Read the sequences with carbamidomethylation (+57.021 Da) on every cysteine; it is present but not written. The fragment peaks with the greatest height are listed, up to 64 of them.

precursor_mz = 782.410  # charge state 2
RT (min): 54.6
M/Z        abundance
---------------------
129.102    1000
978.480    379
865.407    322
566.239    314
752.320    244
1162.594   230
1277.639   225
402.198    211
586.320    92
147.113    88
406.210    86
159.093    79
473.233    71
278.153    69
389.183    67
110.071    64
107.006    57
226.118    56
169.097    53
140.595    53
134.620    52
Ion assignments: 129.102: y1-H2O, 978.480: y7, 865.407: y6, 566.239: y4, 752.320: y5, 1162.594: y9, 1277.639: y10, 402.198: b4, 586.320: b6, 147.113: y1, 406.210: y3, 159.093: W immonium, 473.233: b5, 278.153: y2, 389.183: y3-NH3
Hits:
1) SAKDALLLWCQMK (very likely)
Modifications: only the fixed ones
Elemental formula: C69H114N18O19S2
Intensity explained: 91%
Bonds covered: 10 of 12
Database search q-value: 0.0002
Observed mass: 1562.805 Da
Order taken from the database: S1-K3

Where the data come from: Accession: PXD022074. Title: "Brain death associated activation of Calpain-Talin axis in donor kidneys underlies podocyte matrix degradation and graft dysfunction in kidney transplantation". Material from Homo sapiens was analysed. Sample conditions: run type: fraction series; material: kidney cortex biopsy, pooled; fraction: gel slice 04. The peptides result from digestion with trypsin. Instrument for these spectra: Q Exactive HF.